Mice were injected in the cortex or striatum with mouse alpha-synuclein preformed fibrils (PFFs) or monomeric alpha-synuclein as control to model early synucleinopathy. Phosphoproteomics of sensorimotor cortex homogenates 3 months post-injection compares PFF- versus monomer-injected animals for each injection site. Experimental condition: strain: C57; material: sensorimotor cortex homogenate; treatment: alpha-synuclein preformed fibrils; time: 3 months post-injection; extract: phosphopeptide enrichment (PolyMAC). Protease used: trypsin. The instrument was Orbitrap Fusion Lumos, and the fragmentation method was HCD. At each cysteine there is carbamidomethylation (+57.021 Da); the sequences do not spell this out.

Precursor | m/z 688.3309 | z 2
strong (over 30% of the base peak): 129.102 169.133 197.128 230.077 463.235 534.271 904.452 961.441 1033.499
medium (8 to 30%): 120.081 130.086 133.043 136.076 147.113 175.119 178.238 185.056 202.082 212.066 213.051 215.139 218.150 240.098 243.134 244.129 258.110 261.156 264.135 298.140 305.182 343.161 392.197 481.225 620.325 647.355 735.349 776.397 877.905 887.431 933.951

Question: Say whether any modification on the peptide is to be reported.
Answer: No reportable modification.

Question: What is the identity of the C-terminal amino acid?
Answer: The residue is lysine (K).

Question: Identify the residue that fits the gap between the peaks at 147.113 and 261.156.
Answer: The peaks are 114.043 apart, matching asparagine (N) with residue mass 114.043.

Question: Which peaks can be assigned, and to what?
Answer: y1 +K at 147.113, y2 +N at 261.156, y3 +M at 392.197, y4 +A at 463.235, y5 +A at 534.271, y6 +I at 647.355, y7 +E at 776.397, y8 +Q at 904.452, y9 +E at 1033.499, b2 +DN at 230.077, b3 +L at 343.161, y1-H2O at 129.102, y1-NH3 at 130.086, y2-NH3 at 244.129, y8-NH3 at 887.431, b2-H2O at 212.066, b2-NH3 at 213.051, a2 at 202.082, internal LE-CO at 215.139, internal EQ-H2O at 240.098, internal LE at 243.134, internal EQ at 258.110

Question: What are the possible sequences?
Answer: {"DNLEQEIAAMNK": "99%"}

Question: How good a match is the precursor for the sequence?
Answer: +1.7 ppm, based on a calculated m/z of 688.3297.

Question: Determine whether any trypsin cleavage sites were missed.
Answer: It has none.

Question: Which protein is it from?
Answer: Mitofusin-2 (Mfn2, Q80U63), residues 708 to 719.